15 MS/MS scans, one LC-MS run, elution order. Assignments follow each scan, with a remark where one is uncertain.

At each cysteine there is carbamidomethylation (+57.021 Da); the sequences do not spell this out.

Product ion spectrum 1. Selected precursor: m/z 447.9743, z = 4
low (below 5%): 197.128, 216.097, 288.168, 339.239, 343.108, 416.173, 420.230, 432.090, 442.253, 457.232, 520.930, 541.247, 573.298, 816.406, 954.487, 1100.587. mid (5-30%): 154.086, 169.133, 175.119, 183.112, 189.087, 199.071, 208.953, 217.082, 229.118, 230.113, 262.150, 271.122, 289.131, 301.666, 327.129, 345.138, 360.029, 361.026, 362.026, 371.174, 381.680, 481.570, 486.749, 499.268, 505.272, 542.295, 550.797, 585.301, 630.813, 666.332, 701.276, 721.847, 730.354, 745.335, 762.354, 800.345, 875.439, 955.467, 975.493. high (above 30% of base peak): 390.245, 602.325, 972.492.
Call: no confident match

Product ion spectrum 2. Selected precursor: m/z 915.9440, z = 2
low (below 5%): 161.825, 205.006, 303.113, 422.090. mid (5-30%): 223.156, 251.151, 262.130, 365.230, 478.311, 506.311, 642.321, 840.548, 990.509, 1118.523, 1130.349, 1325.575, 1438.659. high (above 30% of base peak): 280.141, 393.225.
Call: AAHLLGGETDHSHTLQSG
ID confidence: uncertain
Runners-up: none
Peak annotations:
- 642.321: y6
- 1325.575: y13
- 1438.659: y14
- 280.141: b3
- 393.225: b4
- 506.311: b5
- 262.130: b3-H2O
- 365.230: a4
- 478.311: a5
- 223.156: int(HL-CO)
- 251.151: int(HL)

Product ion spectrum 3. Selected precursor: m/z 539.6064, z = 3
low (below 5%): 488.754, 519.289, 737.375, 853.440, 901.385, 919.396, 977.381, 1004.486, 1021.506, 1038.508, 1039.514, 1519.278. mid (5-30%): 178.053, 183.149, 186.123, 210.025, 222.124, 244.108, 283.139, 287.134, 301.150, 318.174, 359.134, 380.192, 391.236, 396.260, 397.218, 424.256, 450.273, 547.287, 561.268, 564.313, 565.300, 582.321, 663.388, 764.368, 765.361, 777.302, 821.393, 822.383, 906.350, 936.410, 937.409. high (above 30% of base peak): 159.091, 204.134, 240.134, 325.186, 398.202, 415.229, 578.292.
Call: EKPLNVN[+0.9840]GWYPNGK
ID confidence: probable
Runners-up: none
Precursor error: -1.3 ppm | Backbone bonds with an ion: 8 of 13 | Residues the ladder does not order: E1-N5, G13-K14
Peak annotations:
- 204.134: y2
- 318.174: y3
- 415.229: y4
- 578.292: y5
- 764.368: y6
- 821.393: y7
- 936.410: y8
- 582.321: b5
- 853.440: b8
- 1039.514: b9
- 186.123: y2-H2O
- 301.150: y3-NH3
- 397.218: y4-H2O
- 398.202: y4-NH3
- 561.268: y5-NH3
- 919.396: y8-NH3
- 240.134: b2-H2O
- 450.273: b4-H2O
- 564.313: b5-H2O
- 565.300: b5-NH3
- 663.388: b6-H2O
- 1021.506: b9-H2O
- 244.108: int(GW)
- 325.186: int(PLN)
- 359.134: int(N[+0.9840]GW)
- 424.256: int(PLNV)
- 159.091: imm(W)

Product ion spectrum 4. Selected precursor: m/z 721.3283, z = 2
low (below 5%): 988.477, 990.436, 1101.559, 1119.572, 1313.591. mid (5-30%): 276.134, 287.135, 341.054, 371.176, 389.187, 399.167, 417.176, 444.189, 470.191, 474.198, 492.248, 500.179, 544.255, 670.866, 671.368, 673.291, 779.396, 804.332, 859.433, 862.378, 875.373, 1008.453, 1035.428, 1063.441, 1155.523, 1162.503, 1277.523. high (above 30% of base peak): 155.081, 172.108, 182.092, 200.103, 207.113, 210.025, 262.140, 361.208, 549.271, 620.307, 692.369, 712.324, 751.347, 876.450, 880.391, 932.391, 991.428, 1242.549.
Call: QASFQEMAGMVDK
ID confidence: secure
Runners-up: none
Precursor error: +3.0 ppm | Backbone bonds with an ion: 11 of 12 | Termini: one end was not made by the enzyme | Residues the ladder does not order: D12-K13
Peak annotations:
- 262.140: y2
- 361.208: y3
- 492.248: y4
- 549.271: y5
- 620.307: y6
- 751.347: y7
- 880.391: y8
- 1008.453: y9
- 1155.523: y10
- 1242.549: y11
- 1313.591: y12
- 200.103: b2
- 287.135: b3
- 862.378: y8-H2O
- 990.436: y9-H2O
- 991.428: y9-NH3
- 182.092: b2-H2O
- 417.176: b4-NH3
- 544.255: b5-H2O
- 673.291: b6-H2O
- 804.332: b7-H2O
- 875.373: b8-H2O
- 932.391: b9-H2O
- 1063.441: b10-H2O
- 1162.503: b11-H2O
- 1277.523: b12-H2O
- 172.108: a2
- 712.324: precursor-H2O^2+
- 276.134: int(FQ)

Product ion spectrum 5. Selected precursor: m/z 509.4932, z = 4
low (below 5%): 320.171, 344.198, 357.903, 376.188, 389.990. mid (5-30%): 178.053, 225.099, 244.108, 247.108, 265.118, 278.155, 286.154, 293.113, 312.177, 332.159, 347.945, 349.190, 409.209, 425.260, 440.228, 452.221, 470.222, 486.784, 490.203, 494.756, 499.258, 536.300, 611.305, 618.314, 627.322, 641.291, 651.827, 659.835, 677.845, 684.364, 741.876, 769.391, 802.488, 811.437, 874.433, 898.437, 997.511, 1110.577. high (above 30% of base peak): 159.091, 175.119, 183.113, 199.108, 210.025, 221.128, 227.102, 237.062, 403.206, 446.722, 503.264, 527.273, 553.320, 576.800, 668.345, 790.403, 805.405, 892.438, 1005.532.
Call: GSEYGWTTFLSHDQLHR as its M+1 isotope
ID confidence: secure
Runners-up: none
Backbone bonds with an ion: 11 of 16 | Residues the ladder does not order: G1-W6
Peak annotations:
- 175.119: y1
- 312.177: y2
- 425.260: y3
- 553.320: y4
- 668.345: y5
- 805.405: y6
- 403.206: y6^2+
- 892.438: y7
- 446.722: y7^2+
- 503.264: y8^2+
- 576.800: y9^2+
- 627.322: y10^2+
- 677.845: y11^2+
- 874.433: y7-H2O
- 494.756: y8-NH3^2+
- 618.314: y10-H2O^2+
- 225.099: int(SH)
- 244.108: int(GW)
- 265.118: int(EY-CO)
- 293.113: int(EY)
- 159.091: imm(W)

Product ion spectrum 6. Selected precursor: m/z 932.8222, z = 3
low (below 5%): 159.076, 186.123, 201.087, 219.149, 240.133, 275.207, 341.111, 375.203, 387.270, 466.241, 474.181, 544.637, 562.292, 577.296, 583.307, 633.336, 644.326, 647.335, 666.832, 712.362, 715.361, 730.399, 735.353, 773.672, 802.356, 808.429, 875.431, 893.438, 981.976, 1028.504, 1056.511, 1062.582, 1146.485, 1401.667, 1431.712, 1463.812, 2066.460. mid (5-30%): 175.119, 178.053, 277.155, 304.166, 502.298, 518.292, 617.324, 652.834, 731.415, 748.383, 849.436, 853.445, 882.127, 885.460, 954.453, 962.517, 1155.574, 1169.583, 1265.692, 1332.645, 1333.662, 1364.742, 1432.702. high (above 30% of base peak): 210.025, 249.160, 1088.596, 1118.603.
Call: YLYGKEVTGTGYVVFGVITTENEKK as its M+1 isotope
ID confidence: secure
Runners-up: none
Backbone bonds with an ion: 13 of 24 | Residues the ladder does not order: Y1-L2, Y3-V7, T8-G11, G16-V17, N22-E23
Peak annotations:
- 275.207: y2
- 518.292: y4
- 647.335: y5
- 748.383: y6
- 849.436: y7
- 962.517: y8
- 1118.603: y10
- 633.336: y11^2+
- 1364.742: y12
- 1463.812: y13
- 277.155: b2
- 853.445: b7
- 1169.583: b11
- 1332.645: b12
- 666.832: b12^2+
- 1431.712: b13
- 304.166: b5-H2O^2+
- 249.160: a2
- 159.076: int(TG)
- 186.123: int(GK)
- 474.181: int(TENE)

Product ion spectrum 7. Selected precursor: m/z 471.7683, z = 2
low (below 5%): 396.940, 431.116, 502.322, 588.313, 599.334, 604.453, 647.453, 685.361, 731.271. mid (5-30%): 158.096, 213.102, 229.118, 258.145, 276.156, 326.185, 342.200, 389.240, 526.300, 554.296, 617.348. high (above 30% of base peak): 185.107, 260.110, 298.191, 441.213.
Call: [+26.0157]-IWDIIEK
ID confidence: probable
Runners-up: none
Precursor error: -0.2 ppm | Backbone bonds with an ion: 4 of 6 | Residues the ladder does not order: I1-W2, E6-K7
Peak annotations:
- 276.156: y2
- 389.240: y3
- 502.322: y4
- 617.348: y5
- 326.185: b2
- 441.213: b3
- 554.296: b4
- 258.145: y2-H2O
- 599.334: y5-H2O
- 298.191: a2
- 526.300: a4
- 229.118: int(DI)
- 342.200: int(DII)

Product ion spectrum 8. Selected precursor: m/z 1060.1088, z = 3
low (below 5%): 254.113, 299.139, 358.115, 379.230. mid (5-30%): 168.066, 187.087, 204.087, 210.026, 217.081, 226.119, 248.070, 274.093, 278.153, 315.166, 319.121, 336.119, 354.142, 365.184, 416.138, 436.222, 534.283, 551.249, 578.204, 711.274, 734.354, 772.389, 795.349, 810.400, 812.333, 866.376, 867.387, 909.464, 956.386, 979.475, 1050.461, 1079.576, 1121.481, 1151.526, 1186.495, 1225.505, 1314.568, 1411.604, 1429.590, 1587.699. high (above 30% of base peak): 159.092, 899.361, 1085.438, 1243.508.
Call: AKDYTSEAIDGYWSCWGTWSTCDASMK as its M+2 isotope
ID confidence: secure
Runners-up: none
Backbone bonds with an ion: 18 of 26 | Residues the ladder does not order: A1-D3, Y4-E7, D10-G11, W13-S14, M26-K27
Peak annotations:
- 278.153: y2
- 365.184: y3
- 436.222: y4
- 551.249: y5
- 711.274: y6
- 812.333: y7
- 899.361: y8
- 1085.438: y9
- 1186.495: y10
- 1243.508: y11
- 1429.590: y12
- 315.166: b3
- 795.349: b7
- 866.376: b8
- 979.475: b9
- 1151.526: b11
- 1314.568: b12
- 1587.699: b14
- 1225.505: y11-H2O
- 217.081: int(SE)
- 248.070: int(SC)
- 336.119: int(DGY)
- 159.092: imm(W)
- 867.387: b8 M+1

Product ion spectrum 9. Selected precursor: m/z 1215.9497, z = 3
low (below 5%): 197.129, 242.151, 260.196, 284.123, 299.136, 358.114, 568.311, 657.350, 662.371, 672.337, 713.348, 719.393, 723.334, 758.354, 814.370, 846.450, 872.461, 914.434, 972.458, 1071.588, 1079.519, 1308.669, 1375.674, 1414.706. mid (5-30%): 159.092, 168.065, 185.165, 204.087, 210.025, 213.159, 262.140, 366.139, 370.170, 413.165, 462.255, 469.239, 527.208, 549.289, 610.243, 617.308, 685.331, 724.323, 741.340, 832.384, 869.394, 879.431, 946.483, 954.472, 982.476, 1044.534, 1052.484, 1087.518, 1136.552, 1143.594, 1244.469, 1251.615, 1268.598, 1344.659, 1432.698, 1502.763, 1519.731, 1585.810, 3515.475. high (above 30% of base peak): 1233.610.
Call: VLVEFSPSNAVPGEENTLQLSAQPGSLCGLSTVDK as its M+2 isotope
ID confidence: uncertain
Runners-up: VLVEFSPSNAVPGEEN[+0.9840]TLQLSAQPGSLCGLSTVDK as its M+1 isotope (outside chance); VLVEFSPSNAVPGEENTLQ[+0.9840]LSAQPGSLCGLSTVDK as its M+1 isotope (outside chance)
Peak annotations for the first candidate:
- 262.140: y2
- 462.255: y4
- 549.289: y5
- 662.371: y6
- 719.393: y7
- 879.431: y8
- 1136.552: y11
- 1233.610: y12
- 617.308: y12^2+
- 1432.698: y14
- 1519.731: y15
- 213.159: b2
- 1044.534: b10
- 1143.594: b11
- 1344.659: y13-NH3
- 672.337: y13-H2O^2+
- 1414.706: y14-H2O
- 657.350: b6-H2O
- 185.165: a2
- 197.129: int(VP)
- 242.151: int(LQ)
- 284.123: int(PGE)
- 299.136: int(PSN)
- 370.170: int(PSNA)
- 413.165: int(PGEE)
- 469.239: int(PSNAV)
- 527.208: int(PGEEN)

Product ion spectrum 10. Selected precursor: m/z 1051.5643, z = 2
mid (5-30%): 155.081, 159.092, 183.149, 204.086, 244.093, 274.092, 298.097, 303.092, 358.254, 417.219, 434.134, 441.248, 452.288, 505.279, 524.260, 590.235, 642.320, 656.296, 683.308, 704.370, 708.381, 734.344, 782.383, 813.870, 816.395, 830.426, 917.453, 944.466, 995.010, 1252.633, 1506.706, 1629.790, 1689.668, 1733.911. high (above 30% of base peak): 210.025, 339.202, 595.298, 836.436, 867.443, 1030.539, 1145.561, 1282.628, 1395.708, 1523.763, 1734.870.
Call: LGPTPIQIHDLTYMFLSR
ID confidence: secure
Runners-up: none
Precursor error: +5.2 ppm | Backbone bonds with an ion: 9 of 17 | Termini: one end was not made by the enzyme | Residues the ladder does not order: G2-T4, P5-I6, Y13-R18
Peak annotations:
- 816.395: y6
- 917.453: y7
- 1030.539: y8
- 1145.561: y9
- 1282.628: y10
- 1395.708: y11
- 1523.763: y12
- 1733.911: y14
- 867.443: y14^2+
- 995.010: y17^2+
- 505.279: y4-NH3
- 782.383: b14-NH3^2+
- 155.081: int(GP)
- 339.202: int(PIQ)
- 452.288: int(PIQI)
- 704.370: int(PIQIHD)

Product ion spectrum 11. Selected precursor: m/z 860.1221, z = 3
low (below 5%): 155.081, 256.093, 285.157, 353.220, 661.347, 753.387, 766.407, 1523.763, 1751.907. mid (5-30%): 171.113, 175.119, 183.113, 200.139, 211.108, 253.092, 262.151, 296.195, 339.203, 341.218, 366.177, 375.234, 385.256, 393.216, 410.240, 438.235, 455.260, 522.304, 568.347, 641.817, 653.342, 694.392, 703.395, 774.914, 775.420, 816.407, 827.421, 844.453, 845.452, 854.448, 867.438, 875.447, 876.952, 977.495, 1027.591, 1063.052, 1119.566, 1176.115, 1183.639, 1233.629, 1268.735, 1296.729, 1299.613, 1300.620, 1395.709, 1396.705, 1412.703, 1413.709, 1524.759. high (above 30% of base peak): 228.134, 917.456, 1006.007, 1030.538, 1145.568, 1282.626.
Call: unknown

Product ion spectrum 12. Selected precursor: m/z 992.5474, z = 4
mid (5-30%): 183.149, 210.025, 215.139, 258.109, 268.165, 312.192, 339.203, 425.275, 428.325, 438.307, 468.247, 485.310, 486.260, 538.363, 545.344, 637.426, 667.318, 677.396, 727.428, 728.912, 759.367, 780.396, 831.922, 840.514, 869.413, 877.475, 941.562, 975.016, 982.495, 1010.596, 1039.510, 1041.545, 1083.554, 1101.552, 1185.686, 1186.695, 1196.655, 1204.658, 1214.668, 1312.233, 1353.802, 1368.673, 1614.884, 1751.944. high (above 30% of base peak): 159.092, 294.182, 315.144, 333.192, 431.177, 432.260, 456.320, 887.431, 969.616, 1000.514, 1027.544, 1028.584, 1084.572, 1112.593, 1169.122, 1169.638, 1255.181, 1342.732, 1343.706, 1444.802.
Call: KITLPSSITSWQITAIGLSNTHGICVSEPLTLIVWK as its M+3 isotope
ID confidence: secure
Runners-up: none
Backbone bonds with an ion: 20 of 35 | Residues the ladder does not order: K1-L4, P5-S7, G17-L18, S19-T21, G23-I24, C25-V26, S27-E28, P29-L32, W35-K36
Peak annotations:
- 333.192: y2
- 432.260: y3
- 545.344: y4
- 969.616: y8
- 485.310: y8^2+
- 1185.686: y10
- 1444.802: y12
- 1614.884: y14
- 1751.944: y15
- 1027.544: y18^2+
- 1112.593: y20^2+
- 1169.122: y21^2+
- 1204.658: y22^2+
- 1255.181: y23^2+
- 456.320: b4
- 727.428: b7
- 840.514: b8
- 941.562: b9
- 1028.584: b10
- 1214.668: b11
- 1342.732: b12
- 975.016: y17-H2O^2+
- 438.307: b4-H2O
- 312.192: b6-NH3^2+
- 1010.596: b10-H2O
- 1196.655: b11-H2O
- 428.325: a4
- 215.139: int(IT)
- 315.144: int(WQ)
- 425.275: int(ITLP)
- 538.363: int(PLTLI)
- 637.426: int(PLTLIV)
- 159.092: imm(W)
- 1186.695: y10 M+1

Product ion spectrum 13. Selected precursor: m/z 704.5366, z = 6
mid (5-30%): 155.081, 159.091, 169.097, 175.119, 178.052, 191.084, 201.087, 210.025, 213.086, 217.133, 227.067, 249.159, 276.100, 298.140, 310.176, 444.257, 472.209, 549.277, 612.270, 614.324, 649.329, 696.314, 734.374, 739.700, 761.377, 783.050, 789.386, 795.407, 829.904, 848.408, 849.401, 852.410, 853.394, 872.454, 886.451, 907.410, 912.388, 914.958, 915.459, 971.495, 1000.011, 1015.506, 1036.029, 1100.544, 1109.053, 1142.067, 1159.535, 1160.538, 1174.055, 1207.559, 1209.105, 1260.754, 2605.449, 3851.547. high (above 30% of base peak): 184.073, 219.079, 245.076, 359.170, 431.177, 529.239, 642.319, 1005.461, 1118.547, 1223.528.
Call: M[+15.9949]AGLGLYGHYVRPHVGTYLDEAITSIKVYLDKVLPAED as its M+2 isotope
ID confidence: uncertain
Runners-up: none
Peak annotations:
- 431.177: y4
- 886.451: y8
- 219.079: b2
- 276.100: b3
- 1109.053: b20^2+
- 739.700: b20^3+
- 245.076: y2-H2O
- 155.081: b2-CH4SO
- 1100.544: b20-NH3^2+
- 191.084: a2
- 298.140: int(PAE)

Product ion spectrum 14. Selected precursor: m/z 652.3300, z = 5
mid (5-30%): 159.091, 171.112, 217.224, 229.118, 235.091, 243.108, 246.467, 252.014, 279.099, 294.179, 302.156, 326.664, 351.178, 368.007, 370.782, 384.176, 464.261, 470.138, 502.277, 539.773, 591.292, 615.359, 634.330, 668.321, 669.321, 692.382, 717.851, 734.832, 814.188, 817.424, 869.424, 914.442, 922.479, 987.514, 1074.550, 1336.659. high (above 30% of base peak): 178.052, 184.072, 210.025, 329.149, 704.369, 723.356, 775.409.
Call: HGGVIMGAIGNAVGLMDDLVGGM[+15.9949]SGLSDLHAFK as its M+2 isotope
ID confidence: probable
Runners-up: none
Backbone bonds with an ion: 13 of 32 | Residues the ladder does not order: H1-V4, M6-G7, I9-A12, V13-L19, G21-M23, G25-L26, S27-D28, H30-A31, F32-K33
Peak annotations:
- 294.179: y2
- 502.277: y4
- 615.359: y5
- 817.424: y7
- 987.514: y9
- 1074.550: y10
- 668.321: y13^2+
- 717.851: y14^2+
- 351.178: b4
- 464.261: b5
- 326.664: b7^2+
- 723.356: b8
- 539.773: b12^2+
- 243.108: int(GNA)

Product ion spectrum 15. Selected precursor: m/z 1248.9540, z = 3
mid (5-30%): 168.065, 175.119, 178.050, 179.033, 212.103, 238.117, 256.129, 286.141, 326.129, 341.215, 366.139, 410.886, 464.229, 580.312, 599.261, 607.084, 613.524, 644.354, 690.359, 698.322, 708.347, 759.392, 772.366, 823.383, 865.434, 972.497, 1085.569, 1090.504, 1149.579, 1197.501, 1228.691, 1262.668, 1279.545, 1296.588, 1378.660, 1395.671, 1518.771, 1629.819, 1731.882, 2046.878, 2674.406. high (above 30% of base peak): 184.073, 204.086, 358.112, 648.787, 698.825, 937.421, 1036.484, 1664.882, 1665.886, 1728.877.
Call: TFDNSAFEVDAVVFAMGLVPNPSALLVNDMLAM[+15.9949]AR as its M+3 isotope
ID confidence: probable
Runners-up: none
Backbone bonds with an ion: 12 of 34 | Residues the ladder does not order: T1-A11, V13-V19, P20-N21, P22-A24, M30-L31, A32-A34
Peak annotations:
- 175.119: y1
- 464.229: y4
- 708.347: y6
- 823.383: y7
- 937.421: y8
- 1036.484: y9
- 1149.579: y10
- 1262.668: y11
- 759.392: y14^2+
- 1728.877: y16
- 1197.501: b11
- 1296.588: b12
- 644.354: y6-CH4SO
- 972.497: y9-CH4SO
- 1664.882: y16-CH4SO
- 1279.545: b12-NH3
- 238.117: int(PSA-H2O)
- 256.129: int(PSA)
- 286.141: int(VDA)
- 580.312: int(PNPSAL)
- 1665.886: y16-CH4SO M+1

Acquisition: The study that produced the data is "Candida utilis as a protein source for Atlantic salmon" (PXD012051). The origin of the sample is Salmo salar. Sample details: material: blood plasma. The sample was digested using trypsin. Which instrument? Q Exactive.